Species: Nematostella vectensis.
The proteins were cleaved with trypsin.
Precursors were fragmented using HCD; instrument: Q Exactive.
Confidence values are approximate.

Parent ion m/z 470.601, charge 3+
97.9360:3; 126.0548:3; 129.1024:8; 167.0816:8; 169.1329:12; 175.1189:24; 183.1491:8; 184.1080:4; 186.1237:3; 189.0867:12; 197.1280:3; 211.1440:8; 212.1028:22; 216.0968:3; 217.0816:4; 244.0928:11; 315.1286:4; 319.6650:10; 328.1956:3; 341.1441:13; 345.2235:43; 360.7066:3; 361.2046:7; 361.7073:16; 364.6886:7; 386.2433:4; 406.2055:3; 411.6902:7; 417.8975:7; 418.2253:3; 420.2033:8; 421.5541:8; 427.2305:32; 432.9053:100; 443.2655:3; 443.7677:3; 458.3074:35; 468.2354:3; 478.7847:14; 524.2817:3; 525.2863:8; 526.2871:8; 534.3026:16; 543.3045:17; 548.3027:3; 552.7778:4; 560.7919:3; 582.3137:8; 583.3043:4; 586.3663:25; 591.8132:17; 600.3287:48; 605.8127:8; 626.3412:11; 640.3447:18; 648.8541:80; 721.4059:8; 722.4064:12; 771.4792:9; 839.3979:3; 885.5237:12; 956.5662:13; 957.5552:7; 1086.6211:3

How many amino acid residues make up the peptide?
Number of residues: 12.

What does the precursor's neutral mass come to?
The value is 1408.781 Da, the product of (m/z − 1.00728) and 3.

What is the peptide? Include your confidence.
{"IPNEANK[+57.0215]QIGLR": 0.90}

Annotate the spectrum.
ion	m/z
y1	175.1189
y3	345.2235
y4	458.3074
y5	586.3663
y6	771.4792
y6 2+	386.2433
y7	885.5237
y7 2+	443.2655
y8	956.5662
y8 2+	478.7847
y9 2+	543.3045
y10 2+	600.3287
y11 2+	648.8541
y11 3+	432.9053
b2	211.1440
y3-NH3	328.1956
y9-H2O 2+	534.3026
y10-NH3 2+	591.8132
y11-NH3 2+	640.3447
b8-NH3 2+	468.2354
b9-H2O 2+	524.2817
a2	183.1491
internal-PN-CO	184.1080
internal-PN	212.1028
internal-NE-CO	216.0968
internal-NE	244.0928
internal-NEA	315.1286
internal-PNE	341.1441
y7 2+ 13C	443.7677